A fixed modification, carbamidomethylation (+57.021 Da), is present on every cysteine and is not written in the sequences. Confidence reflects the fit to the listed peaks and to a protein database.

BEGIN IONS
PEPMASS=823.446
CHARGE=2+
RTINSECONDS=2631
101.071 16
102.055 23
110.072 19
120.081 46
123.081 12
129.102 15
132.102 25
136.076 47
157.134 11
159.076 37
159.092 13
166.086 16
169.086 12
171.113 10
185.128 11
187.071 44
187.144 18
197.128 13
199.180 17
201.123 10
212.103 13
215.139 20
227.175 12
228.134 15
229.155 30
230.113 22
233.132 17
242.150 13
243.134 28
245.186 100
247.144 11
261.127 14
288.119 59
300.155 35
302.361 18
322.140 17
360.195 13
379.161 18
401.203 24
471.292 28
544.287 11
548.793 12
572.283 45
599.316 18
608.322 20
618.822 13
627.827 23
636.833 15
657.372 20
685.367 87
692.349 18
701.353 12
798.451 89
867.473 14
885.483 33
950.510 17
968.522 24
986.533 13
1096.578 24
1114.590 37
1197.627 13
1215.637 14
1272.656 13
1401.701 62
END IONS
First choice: TGYLHILSTQTGELL, probability 99%
PTMs: none | Formula: C74H120N18O24 | Calculated monoisotopic mass: 1644.8723 Da | Explained intensity: 75% | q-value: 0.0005
Assignments: imm Q = 101.071, imm E = 102.055, imm H = 110.072, y1 = 132.102, imm Y = 136.076, b2 = 159.076, GE internal = 187.071, LS internal = 201.123, TQ-H2O internal = 212.103, EL-CO internal = 215.139, y2-H2O = 227.175, TQ internal = 230.113, EL internal = 243.134, y2 = 245.186, TGE internal = 288.119, GEL internal = 300.155, b3 = 322.140, TGEL internal = 401.203, a5 = 544.287, b10-H2O++ = 548.793, b5 = 572.283, b11-H2O++ = 599.316, b11++ = 608.322, b12-H2O++ = 627.827, b12++ = 636.833, a6 = 657.372, b6 = 685.367, b13-H2O++ = 692.349, b13++ = 701.353, b7 = 798.451, b8-H2O = 867.473, b8 = 885.483, b9-H2O = 968.522, b9 = 986.533, b10-H2O = 1096.578, b10 = 1114.590, b11-H2O = 1197.627, b11 = 1215.637, b12 = 1272.656, b13 = 1401.701

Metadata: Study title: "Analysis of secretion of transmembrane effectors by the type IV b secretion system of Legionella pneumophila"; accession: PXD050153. The sample originates from Legionella pneumophila. Protease used: trypsin. The instrument in this experiment was Q Exactive; ions were fragmented by HCD.